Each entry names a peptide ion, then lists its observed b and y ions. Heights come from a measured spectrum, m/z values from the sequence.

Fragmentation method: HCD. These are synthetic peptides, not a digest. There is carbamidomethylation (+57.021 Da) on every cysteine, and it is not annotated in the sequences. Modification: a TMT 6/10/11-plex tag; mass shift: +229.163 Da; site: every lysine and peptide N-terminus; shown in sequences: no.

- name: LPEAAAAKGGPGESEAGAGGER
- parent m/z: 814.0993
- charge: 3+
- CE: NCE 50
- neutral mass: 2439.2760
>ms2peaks
175.119 | 79 y1
181.095 | 3 y3 2+
304.162 | 6 y2
343.254 | 100 b1
361.183 | 7 y3
418.204 | 14 y4
440.307 | 5 b2
489.242 | 10 y5
546.263 | 20 y6
569.350 | 34 b3
605.882 | 3 b8 2+
617.300 | 54 y7
634.392 | 2 b9 2+
640.387 | 29 b4
662.903 | 3 b10 2+
711.424 | 22 b5
746.343 | 9 y8
782.461 | 13 b6
833.375 | 29 y9
853.498 | 6 b7
865.437 | 1 y17 2+
962.417 | 4 y10
1019.439 | 6 y11
1116.492 | 14 y12
1173.513 | 10 y13
1230.535 | 18 y14
1587.792 | 1 y15
END

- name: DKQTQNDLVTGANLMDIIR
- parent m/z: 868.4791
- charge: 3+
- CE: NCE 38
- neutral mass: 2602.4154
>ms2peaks
175.119 | 32 y1
288.203 | 8 y2
345.197 | 17 b1
351.731 | 3 b2 2+
401.287 | 40 y3
415.760 | 8 b3 2+
466.284 | 7 b4 2+
516.314 | 16 y4
530.314 | 11 b5 2+
587.335 | 14 b6 2+
644.849 | 100 b7 2+
647.354 | 6 y5
701.391 | 16 b8 2+
750.925 | 7 b9 2+
760.439 | 5 y6
801.449 | 2 b10 2+
829.959 | 2 b11 2+
865.478 | 2 b12 2+
874.482 | 5 y7
922.499 | 2 b13 2+
931.561 | 1 b4
945.519 | 6 y8
1002.540 | 15 y9
1103.588 | 24 y10
1173.663 | 2 b6
1202.656 | 12 y11
1288.690 | 7 b7
1315.740 | 10 y12
1401.774 | 3 b8
1430.767 | 2 y13
1544.810 | 2 y14
END

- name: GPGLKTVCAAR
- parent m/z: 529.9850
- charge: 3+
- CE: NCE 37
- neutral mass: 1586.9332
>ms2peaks
175.119 | 77 y1
246.156 | 3 y2
287.192 | 30 b1
317.193 | 7 y3
441.266 | 14 b3
456.308 | 51 b5 2+
477.224 | 12 y4
506.831 | 62 b6 2+
517.803 | 10 y7 2+
554.350 | 15 b4
556.366 | 75 b7 2+
574.345 | 9 y8 2+
576.292 | 12 y5
602.855 | 5 y9 2+
636.381 | 100 b8 2+
651.382 | 85 y10 2+
671.899 | 98 b9 2+
677.340 | 25 y6
707.418 | 94 b10 2+
1034.598 | 7 y7
END

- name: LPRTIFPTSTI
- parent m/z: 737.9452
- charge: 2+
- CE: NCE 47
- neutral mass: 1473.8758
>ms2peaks
132.102 | 17 y1
233.150 | 22 y2
343.254 | 100 b1
405.774 | 11 b5 2+
440.307 | 7 b2
479.308 | 10 b6 2+
518.282 | 4 y5
527.834 | 5 b7 2+
578.358 | 2 b8 2+
596.408 | 5 b3
665.350 | 2 y6
697.456 | 5 b4
810.540 | 5 b5
957.608 | 4 b6
1132.636 | 3 y10
END

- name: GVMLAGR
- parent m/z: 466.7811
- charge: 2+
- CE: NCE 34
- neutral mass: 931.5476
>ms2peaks
175.119 | 75 y1
232.140 | 25 y2
287.192 | 20 b1
303.178 | 9 y3
386.260 | 44 b2
416.262 | 12 y4
517.301 | 100 b3
547.302 | 24 y5
630.385 | 97 b4
646.370 | 11 y6
701.422 | 58 b5
758.443 | 34 b6
END

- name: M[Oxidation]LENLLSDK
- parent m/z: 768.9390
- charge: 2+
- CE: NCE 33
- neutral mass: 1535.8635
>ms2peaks
376.276 | 100 y1
377.206 | 21 b1
490.290 | 10 b2
491.303 | 15 y2
578.335 | 28 y3
619.332 | 8 b3
691.419 | 23 y4
733.375 | 5 b4
804.503 | 10 y5
846.459 | 8 b5
918.546 | 13 y6
959.543 | 5 b6
1047.588 | 10 y7
1160.672 | 10 y8
1161.602 | 10 b8
END

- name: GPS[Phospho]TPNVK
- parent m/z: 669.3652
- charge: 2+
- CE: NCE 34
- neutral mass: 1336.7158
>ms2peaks
287.192 | 66 b1
343.724 | 3 y4 2+
376.276 | 71 y1
384.244 | 9 b2
475.344 | 17 y2
551.243 | 4 b3
652.290 | 5 b4
686.440 | 100 y4
787.488 | 49 y5
863.386 | 3 b6
962.455 | 5 b7
END

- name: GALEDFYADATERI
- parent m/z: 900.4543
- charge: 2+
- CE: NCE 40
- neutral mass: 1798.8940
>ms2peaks
287.192 | 29 b1
288.203 | 27 y2
358.229 | 45 b2
417.246 | 7 y3
471.313 | 27 b3
518.293 | 4 y4
589.330 | 77 y5
600.355 | 23 b4
704.357 | 4 y6
715.382 | 100 b5
775.394 | 6 y7
834.907 | 5 b13 2+
862.451 | 46 b6
938.458 | 3 y8
1025.514 | 14 b7
1085.526 | 25 y9
1096.551 | 7 b8
1200.553 | 5 y10
1211.578 | 19 b9
1329.596 | 4 y11
END